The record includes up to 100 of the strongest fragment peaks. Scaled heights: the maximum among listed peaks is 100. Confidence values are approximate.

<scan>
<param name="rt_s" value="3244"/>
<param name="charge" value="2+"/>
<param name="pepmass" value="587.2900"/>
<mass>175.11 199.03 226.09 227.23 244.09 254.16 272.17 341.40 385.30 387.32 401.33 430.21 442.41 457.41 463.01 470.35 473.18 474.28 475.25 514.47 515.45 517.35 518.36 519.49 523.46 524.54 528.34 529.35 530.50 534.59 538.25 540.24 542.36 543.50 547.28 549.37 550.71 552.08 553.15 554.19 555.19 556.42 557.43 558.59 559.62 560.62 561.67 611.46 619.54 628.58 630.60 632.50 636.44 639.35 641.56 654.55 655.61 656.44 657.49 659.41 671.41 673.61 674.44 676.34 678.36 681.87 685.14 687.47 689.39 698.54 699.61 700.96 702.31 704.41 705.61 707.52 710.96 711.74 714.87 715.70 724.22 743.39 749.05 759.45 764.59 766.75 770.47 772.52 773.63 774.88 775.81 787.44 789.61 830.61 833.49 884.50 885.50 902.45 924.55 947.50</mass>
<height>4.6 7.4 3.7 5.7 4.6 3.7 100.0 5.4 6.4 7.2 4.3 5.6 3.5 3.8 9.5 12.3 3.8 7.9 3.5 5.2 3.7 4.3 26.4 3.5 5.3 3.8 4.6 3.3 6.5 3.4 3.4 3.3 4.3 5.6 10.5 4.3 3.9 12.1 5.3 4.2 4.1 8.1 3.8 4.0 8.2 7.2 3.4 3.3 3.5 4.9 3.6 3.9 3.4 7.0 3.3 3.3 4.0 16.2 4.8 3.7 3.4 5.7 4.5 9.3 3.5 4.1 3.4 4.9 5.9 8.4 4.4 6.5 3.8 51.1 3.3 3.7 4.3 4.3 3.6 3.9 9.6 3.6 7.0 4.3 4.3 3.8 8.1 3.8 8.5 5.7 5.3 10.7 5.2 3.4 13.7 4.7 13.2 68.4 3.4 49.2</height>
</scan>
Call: LLNEWMDPR
How sure: very high, 99%
Elemental formula: C52H80N14O15S
Calculated mass: 1172.5648 Da
Intensity explained: 51%
Bond coverage: 7 of 8
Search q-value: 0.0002
Measured neutral mass: 1172.565 Da
Peak annotations: 175.11 y1, 227.23 b2, 272.17 y2, 387.32 y3, 470.35 b4, 518.36 y4, 519.49 y4 iso1, 639.35 b5-NH3, 656.44 b5, 657.49 b5 iso1, 704.41 y5, 705.61 y5 iso1, 770.47 b6-NH3, 787.44 b6, 833.49 y6, 884.50 b7-H2O, 885.50 b7-NH3, 902.45 b7, 947.50 y7

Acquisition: Protease for the digest: trypsin. Expect fragment mass errors of up to 0.5 m/z.